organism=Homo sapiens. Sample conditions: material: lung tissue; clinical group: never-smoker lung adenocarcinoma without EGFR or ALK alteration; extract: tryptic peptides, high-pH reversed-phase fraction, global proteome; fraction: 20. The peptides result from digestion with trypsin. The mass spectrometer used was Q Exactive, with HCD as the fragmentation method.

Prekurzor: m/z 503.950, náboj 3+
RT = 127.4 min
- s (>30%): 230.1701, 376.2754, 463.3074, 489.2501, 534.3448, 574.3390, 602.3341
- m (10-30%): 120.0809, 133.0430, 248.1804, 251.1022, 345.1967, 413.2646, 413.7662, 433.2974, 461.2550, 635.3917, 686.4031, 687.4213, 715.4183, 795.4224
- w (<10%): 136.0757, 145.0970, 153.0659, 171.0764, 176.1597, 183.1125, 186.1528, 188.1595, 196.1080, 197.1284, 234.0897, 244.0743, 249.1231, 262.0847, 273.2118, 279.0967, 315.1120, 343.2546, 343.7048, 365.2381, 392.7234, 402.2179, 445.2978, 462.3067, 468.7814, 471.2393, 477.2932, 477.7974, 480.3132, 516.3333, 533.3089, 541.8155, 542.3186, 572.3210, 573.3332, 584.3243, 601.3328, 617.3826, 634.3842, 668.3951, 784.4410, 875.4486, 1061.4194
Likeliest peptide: (tmt)-N(deam)GSLIC(cam)TASK(tmt) - near certain
Modifications: a TMT 6/10/11-plex tag on the N-terminus, deamidation on N1, carbamidomethylation on C6 and a TMT 6/10/11-plex tag on K10 | Calculated monoisotopic mass: 1508.8274 Da | Protein match: Coronin-1C (CORO1C, Q9ULV4) | Location: 185-194 | Taxon: Homo sapiens | Precursor neutral mass: 1508.828 Da
Matched peaks: 133.0430 immonium C(cam) | 230.1701 intact tag | 234.0897 internal-C(cam)T-28 | 244.0743 internal-C(cam)T-18 | 262.0847 internal-C(cam)T | 345.1967 b1 | 376.2754 y1 | 402.2179 b2 | 445.2978 y2-18 | 461.2550 a3 | 463.3074 y2 | 471.2393 b3-18 | 489.2501 b3 | 516.3333 y3-18 | 534.3448 y3 | 574.3390 a4 | 584.3243 b4-18 | 602.3341 b4 | 617.3826 y4-18 | 635.3917 y4 | 687.4213 a5 | 715.4183 b5 | 795.4224 y5 | 875.4486 b6